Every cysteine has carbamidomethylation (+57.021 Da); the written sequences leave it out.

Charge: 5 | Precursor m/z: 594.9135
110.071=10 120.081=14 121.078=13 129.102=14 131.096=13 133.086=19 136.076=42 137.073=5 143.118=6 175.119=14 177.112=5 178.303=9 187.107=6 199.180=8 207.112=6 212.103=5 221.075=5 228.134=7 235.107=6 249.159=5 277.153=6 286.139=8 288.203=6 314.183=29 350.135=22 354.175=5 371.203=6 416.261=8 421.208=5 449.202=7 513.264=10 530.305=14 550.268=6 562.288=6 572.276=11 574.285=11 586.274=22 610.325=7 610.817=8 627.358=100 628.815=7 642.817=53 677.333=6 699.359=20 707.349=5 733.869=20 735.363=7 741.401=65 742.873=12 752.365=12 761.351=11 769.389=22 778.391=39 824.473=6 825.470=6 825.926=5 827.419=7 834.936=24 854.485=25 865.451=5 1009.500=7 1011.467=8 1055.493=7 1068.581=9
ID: HDKEKEM[Oxidation]ASVLLSALYADVINPNQIR
Certainty: very strong
PTMs: oxidation on M7 | Formula: C129H212N36O42S | Calculated monoisotopic mass: 2969.5281 Da | Mass error: +1.0 ppm | Share of listed intensity explained: 71% | Backbone bonds with an ion: 15 of 25 | Source protein: MA3 DOMAIN-CONTAINING TRANSLATION REGULATORY FACTOR 3 (MRF3, Q8W4Q4) | Residues: 165-190 | Measured neutral mass: 2969.531 Da | Order taken from the database: H1-V10, Y16-A17
Matched peaks: y(5) at 627.358 | y(6) at 741.401 | b(11)++ at 642.817 | imm Y at 136.076 | b(14)++ at 778.391 | y(5)++ at 314.183 | y(7) at 854.485 | b(15)++ at 834.936 | b(14)-H2O++ at 769.389 | internal-YAD at 350.135 | b(10)++ at 586.274 | b(12)++ at 699.359 | b(13)-H2O++ at 733.869 | y(4) at 530.305 | y(1) at 175.119 | b(13)++ at 742.873 | imm H at 110.071 | y(9) at 1068.581 | y(3) at 416.261 | internal-ADV at 286.139 | y(5)-NH3 at 610.325 | b(18)++ at 1009.500 | internal-IN at 228.134 | internal-YADV at 449.202 | internal-SV at 187.107 | internal-YA-CO at 207.112 | internal-YA at 235.107 | y(2) at 288.203 | y(6)++ at 371.203 | internal-LY at 277.153 | internal-NP at 212.103 | internal-LY-CO at 249.159 | b(15)-H2O++ at 825.926

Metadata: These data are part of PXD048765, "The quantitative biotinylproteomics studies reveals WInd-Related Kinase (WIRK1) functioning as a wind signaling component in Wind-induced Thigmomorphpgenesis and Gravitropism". Biological source: Arabidopsis thaliana. Experimental condition: material: aerial parts; treatment: wind 4 m/s for 5 min; genotype: MKK1-TurboID transgenic. Run on Orbitrap Fusion Lumos.